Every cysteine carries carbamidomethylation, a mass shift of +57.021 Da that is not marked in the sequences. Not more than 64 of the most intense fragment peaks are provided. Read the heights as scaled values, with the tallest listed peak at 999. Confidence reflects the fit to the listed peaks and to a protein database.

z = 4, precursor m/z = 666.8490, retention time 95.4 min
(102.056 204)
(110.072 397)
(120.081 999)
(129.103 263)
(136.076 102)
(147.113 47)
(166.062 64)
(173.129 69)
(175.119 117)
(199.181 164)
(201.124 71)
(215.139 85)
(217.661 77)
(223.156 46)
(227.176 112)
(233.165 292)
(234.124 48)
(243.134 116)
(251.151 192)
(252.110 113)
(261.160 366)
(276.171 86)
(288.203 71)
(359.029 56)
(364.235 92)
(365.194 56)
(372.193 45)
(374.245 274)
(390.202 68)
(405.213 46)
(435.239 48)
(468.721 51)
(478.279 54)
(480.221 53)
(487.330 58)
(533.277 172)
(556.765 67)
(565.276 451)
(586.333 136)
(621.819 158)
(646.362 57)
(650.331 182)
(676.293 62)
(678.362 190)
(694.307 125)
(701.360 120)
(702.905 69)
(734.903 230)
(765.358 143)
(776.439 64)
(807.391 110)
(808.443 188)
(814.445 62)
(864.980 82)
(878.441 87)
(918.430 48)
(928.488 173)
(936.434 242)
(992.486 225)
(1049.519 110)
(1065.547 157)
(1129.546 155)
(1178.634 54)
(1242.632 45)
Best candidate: FKEDSSLELFLLIHNLDSQM[Oxidation]LR
Confidence: very strong
Modifications: oxidation on M20
Molecular formula: C119H190N30O37S
Theoretical neutral mass: 2663.3629 Da
Mass error: +1.5 ppm
Share of listed intensity explained: 93%
From protein: Origin recognition complex subunit 2 (ORC2, Q13416)
Position in protein: 380-401
Protein's organism: Homo sapiens
Observed mass: 2663.367 Da
Order not shown by the fragments: F1-K2, D4-S6
Peak identities:
m/z 175.119: y(1)
m/z 288.203: y(2)
m/z 435.239: y(3)
m/z 650.331: y(5)
m/z 765.358: y(6)
m/z 878.441: y(7)
m/z 992.486: y(8)
m/z 1129.546: y(9)
m/z 565.276: y(9)++
m/z 1242.632: y(10)
m/z 621.819: y(10)++
m/z 678.362: y(11)++
m/z 734.903: y(12)++
m/z 808.443: y(13)++
m/z 864.980: y(14)++
m/z 276.171: b(2)
m/z 405.213: b(3)
m/z 694.307: b(6)
m/z 807.391: b(7)
m/z 936.434: b(8)
m/z 468.721: b(8)++
m/z 1049.519: b(9)
m/z 701.360: b(18)+++
m/z 586.333: y(5)-CH4SO
m/z 814.445: y(7)-CH4SO
m/z 928.488: y(8)-CH4SO
m/z 1065.547: y(9)-CH4SO
m/z 533.277: y(9)-CH4SO++
m/z 556.765: y(9)-NH3++
m/z 1178.634: y(10)-CH4SO
m/z 646.362: y(11)-CH4SO++
m/z 702.905: y(12)-CH4SO++
m/z 776.439: y(13)-CH4SO++
m/z 252.110: b(4)-NH3++
m/z 676.293: b(6)-H2O
m/z 918.430: b(8)-H2O
m/z 173.129: SL-CO internal
m/z 199.181: LL-CO internal
m/z 201.124: SL internal
m/z 215.139: LE-CO internal
m/z 223.156: IH-CO internal
m/z 227.176: LL internal
m/z 233.165: LF-CO internal
m/z 243.134: LE internal
m/z 251.151: IH internal
m/z 261.160: LF internal
m/z 364.235: LIH internal
m/z 365.194: IHN internal
m/z 372.193: ELF-H2O internal
m/z 374.245: LFL internal
m/z 390.202: ELF internal
m/z 478.279: LIHN internal
m/z 480.221: HNLD internal
m/z 487.330: LFLL internal
m/z 102.056: imm E
m/z 110.072: imm H
m/z 120.081: imm F

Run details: The sample comes from Homo sapiens. Experimental condition: strain: U2OS; material: cells; treatment: MG132 (proteasome inhibitor); dose: 10 µM; time: 4 h; medium: DMEM with 10% fetal bovine serum; extract: diGly (K-ε-GG) antibody enrichment; fraction: pool P1. Proteins were subjected to digestion with trypsin. Recorded with HCD fragmentation (instrument: Q Exactive).